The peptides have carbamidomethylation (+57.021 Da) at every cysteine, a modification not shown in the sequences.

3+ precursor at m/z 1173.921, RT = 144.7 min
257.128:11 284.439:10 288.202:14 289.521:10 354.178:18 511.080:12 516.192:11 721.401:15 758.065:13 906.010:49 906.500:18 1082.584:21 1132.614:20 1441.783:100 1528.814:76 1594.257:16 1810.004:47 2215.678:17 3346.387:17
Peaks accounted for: 288.202 y2 +LR | 1441.783 y12 | 721.401 y12^2 | 1528.814 y13 +S | 1810.004 y16 +PAL | 1132.614 y20^2 | 354.178 int(PQQ)
Peptide: GENQLYCYEVTPQQPALSPVTQCILENVLR (low)
Precursor neutral mass: 3518.741 Da

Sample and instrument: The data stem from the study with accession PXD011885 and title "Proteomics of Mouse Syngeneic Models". Organism of origin: Mus musculus. The sample: strain: EL4; tumor type: T cell lymphoma; extract: membrane-enriched fraction. The peptides come from proteins digested with trypsin. Spectra were recorded on Q Exactive using HCD fragmentation.